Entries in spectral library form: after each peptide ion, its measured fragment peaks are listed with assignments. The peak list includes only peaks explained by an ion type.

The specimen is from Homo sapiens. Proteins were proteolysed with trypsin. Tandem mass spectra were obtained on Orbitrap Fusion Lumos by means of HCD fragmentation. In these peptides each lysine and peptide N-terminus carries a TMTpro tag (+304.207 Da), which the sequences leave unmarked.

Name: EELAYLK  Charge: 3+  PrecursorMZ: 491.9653
-----
136.075[999] Y immonium
451.322[970] y1
563.300[579] b2
564.410[519] y2
676.379[773] b3
747.423[640] b4
-----
Match confidence: almost certain

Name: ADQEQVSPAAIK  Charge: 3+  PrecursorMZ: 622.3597
-----
141.102[133] int(PA-CO)
157.097[69] int(SP-CO)
169.097[208] int(PA)
185.092[78] int(SP)
238.119[56] int(SPA-H2O)
240.100[72] int(QE-H2O)
240.135[261] int(PAA)
244.094[41] int(DQ)
256.129[145] int(SPA)
258.108[60] int(QE)
305.216[174] whole tag
327.167[103] int(SPAA)
348.262[53] a1
357.178[69] int(EQV)
376.254[244] b1
402.271[139] y5²⁺
451.323[999] y1
491.282[460] b2
564.408[462] y2
619.342[577] b3
635.445[460] y3
706.484[214] y4
748.385[581] b4
803.536[492] y5
848.448[126] a5
876.445[782] b5
890.570[132] y6
975.516[205] b6
1062.547[176] b7
-----
Match confidence: almost certain

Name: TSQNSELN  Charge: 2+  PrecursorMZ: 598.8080
-----
229.118[250] y2-NH3
246.145[309] y2
305.215[813] whole tag
406.263[438] b1
475.285[195] b2-H2O
493.295[485] b2
593.358[115] a3
603.340[147] b3-H2O
621.353[999] b3
707.401[93] a4
735.396[676] b4
804.417[360] b5-H2O
822.430[388] b5
923.477[318] a6
933.462[190] b6-H2O
934.438[139] b6-NH3
951.469[889] b6
-----
Match confidence: almost certain

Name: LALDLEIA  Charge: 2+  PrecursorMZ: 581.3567
-----
203.139[111] y2
243.134[72] int(LE)
418.301[127] b1
489.338[294] b2
602.422[144] b3
717.448[999] b4
830.533[295] b5
959.574[363] b6
-----
Match confidence: highly likely
Alternatives: LALDIEIA (less likely)